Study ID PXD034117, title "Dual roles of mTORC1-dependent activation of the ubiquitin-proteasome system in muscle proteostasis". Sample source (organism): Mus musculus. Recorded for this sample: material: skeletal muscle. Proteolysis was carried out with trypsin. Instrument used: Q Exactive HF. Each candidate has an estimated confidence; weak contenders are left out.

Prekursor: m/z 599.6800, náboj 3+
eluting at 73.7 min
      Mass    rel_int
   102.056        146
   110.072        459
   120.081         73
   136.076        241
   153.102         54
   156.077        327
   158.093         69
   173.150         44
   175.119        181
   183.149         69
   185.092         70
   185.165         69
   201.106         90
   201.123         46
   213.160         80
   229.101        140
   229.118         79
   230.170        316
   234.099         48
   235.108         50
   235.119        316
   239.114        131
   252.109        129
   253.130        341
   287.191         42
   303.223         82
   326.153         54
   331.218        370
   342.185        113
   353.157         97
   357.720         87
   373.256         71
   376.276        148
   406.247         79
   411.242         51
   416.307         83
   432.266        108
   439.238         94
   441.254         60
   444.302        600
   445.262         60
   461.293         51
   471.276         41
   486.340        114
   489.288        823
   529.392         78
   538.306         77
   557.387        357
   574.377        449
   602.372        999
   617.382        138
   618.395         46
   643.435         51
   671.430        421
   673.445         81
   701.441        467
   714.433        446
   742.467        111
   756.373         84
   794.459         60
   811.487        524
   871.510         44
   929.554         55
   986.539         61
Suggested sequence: (+229.16)-TLINAEDPPMIVVR, probability 99%
PTMs: a TMT 6/10/11-plex tag on the N-terminus; Molecular formula: C77[13C]4H138N19[15N]O23S; Bond coverage: 12 of 13; Taxon: Mus musculus
Assigned peaks:
102.056 → imm E
158.093 → y1-NH3+
175.119 → y1+
230.170 → cleaved tag
303.223 → a1+
326.153 → int PPM
331.218 → b1+
342.185 → int PMI
357.720 → y6++
373.256 → y3+
406.247 → y7++
416.307 → a2+
439.238 → int PPMI
441.254 → int PMIV
444.302 → b2+
486.340 → y4+
529.392 → a3+
538.306 → int PPMIV
557.387 → b3+
617.382 → y5+
643.435 → a4+
671.430 → b4+
714.433 → y6+
742.467 → b5+
794.459 → y7-NH3+
811.487 → y7+
871.510 → b6+
986.539 → b7+